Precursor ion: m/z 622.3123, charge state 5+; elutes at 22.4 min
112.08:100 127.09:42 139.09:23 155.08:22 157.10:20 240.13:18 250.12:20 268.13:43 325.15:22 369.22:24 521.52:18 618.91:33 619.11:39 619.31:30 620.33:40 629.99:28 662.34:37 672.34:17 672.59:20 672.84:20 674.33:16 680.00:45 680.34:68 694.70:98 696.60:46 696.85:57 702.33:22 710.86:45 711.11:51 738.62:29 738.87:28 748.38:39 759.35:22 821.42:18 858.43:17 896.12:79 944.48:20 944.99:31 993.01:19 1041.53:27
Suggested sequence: [+42.0106]-PQGPPQQGGHPPPPQGRPQGPPQQGGHPRP (90%)
Modifications: acetylation on the N-terminus | Elemental formula: C135H203N47O39 | Theoretical neutral mass: 3106.5346 Da | Mass error: -3.1 ppm | Matched intensity: 66% | Measured neutral mass: 3106.525 Da | Order not fixed by the main ion series: P1-Q2, P5-H10, P13-G20, P21-Q23, G25-H27, P28-P30
Assigned peaks:
112.08 100 a1
127.09 42 int(GP-CO)
139.09 23 unassigned
155.08 22 int(GP)
157.10 20 unassigned
240.13 18 a2
250.12 20 b2-H2O
268.13 43 b2
325.15 22 b3
369.22 24 y3
521.52 18 unassigned
618.91 33 prec-NH3 5+
619.11 39 prec-NH3 5+ iso1
619.31 30 prec-NH3 5+ iso2
620.33 40 y6
629.99 28 y18 3+
662.34 37 y19 3+
672.34 17 unassigned
672.59 20 unassigned
672.84 20 unassigned
674.33 16 unassigned
680.00 45 b20 3+
680.34 68 b20 3+ iso1
694.70 98 y20 3+
696.60 46 unassigned
696.85 57 unassigned
702.33 22 unassigned
710.86 45 unassigned
711.11 51 unassigned
738.62 29 unassigned
738.87 28 unassigned
748.38 39 y7
759.35 22 unassigned
821.42 18 unassigned
858.43 17 unassigned
896.12 79 y26 3+
944.48 20 y18 2+
944.99 31 y18 2+ iso1
993.01 19 y19 2+
1041.53 27 y20 2+

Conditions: Sample organism: Homo sapiens. Which fragmentation method? HCD.